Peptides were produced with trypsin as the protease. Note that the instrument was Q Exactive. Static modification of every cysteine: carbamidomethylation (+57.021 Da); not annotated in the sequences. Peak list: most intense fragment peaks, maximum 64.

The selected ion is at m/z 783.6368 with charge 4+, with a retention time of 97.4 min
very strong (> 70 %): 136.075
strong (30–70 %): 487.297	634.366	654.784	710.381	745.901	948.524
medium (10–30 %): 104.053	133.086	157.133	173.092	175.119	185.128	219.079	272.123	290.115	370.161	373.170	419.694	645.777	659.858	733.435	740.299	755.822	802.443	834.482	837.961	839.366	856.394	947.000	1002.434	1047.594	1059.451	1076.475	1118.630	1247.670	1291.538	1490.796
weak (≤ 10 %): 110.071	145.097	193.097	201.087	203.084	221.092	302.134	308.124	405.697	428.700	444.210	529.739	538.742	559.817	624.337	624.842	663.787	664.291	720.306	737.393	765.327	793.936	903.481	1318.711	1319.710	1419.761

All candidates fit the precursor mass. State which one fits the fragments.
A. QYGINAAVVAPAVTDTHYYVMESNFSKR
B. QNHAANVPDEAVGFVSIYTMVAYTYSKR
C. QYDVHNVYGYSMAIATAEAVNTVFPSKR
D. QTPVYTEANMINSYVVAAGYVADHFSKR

QYDVHNVYGYSMAIATAEAVNTVFPSKR, candidate C.

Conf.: secure, 99%
Annotation: {"104.05": "immonium M", "110.07": "immonium H", "136.08": "immonium Y", "145.10": "internal AT-CO", "157.13": "internal AI-CO", "173.09": "internal AT", "175.12": "y(1)", "185.13": "internal AI", "193.10": "internal YG-CO", "201.09": "internal AE", "203.08": "internal MA", "219.08": "internal SM", "221.09": "internal YG", "272.12": "internal AEA", "290.12": "internal SMA", "302.13": "internal TAE", "308.12": "internal GYS", "370.16": "b(6)-H2O^2", "373.17": "internal ATAE", "419.69": "b(7)-H2O^2", "428.70": "b(7)^2", "487.30": "y(4)", "529.74": "b(9)-H2O^2", "538.74": "b(9)^2", "559.82": "y(10)^2", "624.34": "y(11)^2", "624.84": "y(11)^2 M+1", "634.37": "y(5)", "654.78": "b(11)-H2O^2", "659.86": "y(12)^2", "663.79": "b(11)^2", "664.29": "b(11)^2 M+1", "710.38": "y(13)^2", "720.31": "b(12)-H2O^2", "733.44": "y(6)", "737.39": "y(14)-NH3^2", "740.30": "b(6)-NH3", "745.90": "y(14)^2", "755.82": "b(13)-H2O^2", "793.94": "y(15)-NH3^2", "802.44": "y(15)^2", "834.48": "y(7)", "837.96": "y(16)^2", "839.37": "b(7)-NH3", "856.39": "b(7)", "903.48": "y(17)^2", "947.00": "y(18)^2", "948.52": "y(8)", "1002.43": "b(8)-NH3", "1047.59": "y(9)", "1059.45": "b(9)-NH3", "1076.48": "b(9)", "1118.63": "y(10)", "1247.67": "y(11)", "1318.71": "y(12)", "1319.71": "y(12) M+1", "1419.76": "y(13)", "1490.80": "y(14)"}